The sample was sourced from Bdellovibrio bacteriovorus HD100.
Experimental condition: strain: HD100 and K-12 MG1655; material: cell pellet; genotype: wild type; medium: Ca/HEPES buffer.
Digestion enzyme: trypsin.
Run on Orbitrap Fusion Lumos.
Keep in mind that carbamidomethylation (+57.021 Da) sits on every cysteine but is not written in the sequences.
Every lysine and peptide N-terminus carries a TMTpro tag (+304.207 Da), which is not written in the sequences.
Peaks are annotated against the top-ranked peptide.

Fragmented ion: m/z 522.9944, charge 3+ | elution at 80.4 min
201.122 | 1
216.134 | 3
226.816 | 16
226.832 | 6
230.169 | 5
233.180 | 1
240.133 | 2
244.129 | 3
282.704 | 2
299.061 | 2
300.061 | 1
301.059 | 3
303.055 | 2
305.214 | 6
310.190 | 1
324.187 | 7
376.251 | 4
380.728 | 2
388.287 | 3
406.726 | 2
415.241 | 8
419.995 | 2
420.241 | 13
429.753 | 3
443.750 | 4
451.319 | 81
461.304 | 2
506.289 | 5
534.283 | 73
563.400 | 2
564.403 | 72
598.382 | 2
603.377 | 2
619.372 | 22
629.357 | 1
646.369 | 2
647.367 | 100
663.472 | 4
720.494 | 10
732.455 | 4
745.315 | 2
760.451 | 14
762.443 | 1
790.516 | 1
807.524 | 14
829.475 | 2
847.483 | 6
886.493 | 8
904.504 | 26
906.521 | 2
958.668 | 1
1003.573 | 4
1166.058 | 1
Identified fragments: 647.367 = b3; 451.319 = y1; 534.283 = b2; 564.403 = y2; 904.504 = b6; 619.372 = a3; 760.451 = b4; 807.524 = y5; 420.241 = b1; 720.494 = y4; 886.493 = b6-H2O; 305.214 = cleaved tag; 847.483 = b5; 506.289 = a2; 1003.573 = b7; 663.472 = y3; 732.455 = a4; 244.129 = SGV internal; 282.704 = y2²⁺; 829.475 = b5-H2O; 201.122 = LS internal; 629.357 = b3-H2O
Best candidate: DNLLSGVLK
Confidence: 99%
Calculated monoisotopic mass: 1565.9638 Da
Mass error: -1.5 ppm
Cleavages seen: 8 of 8
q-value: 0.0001
Source protein: Aminoglycoside phosphotransferase domain-containing protein (Bd0154, Q6MRD4)
Position in protein: 163-171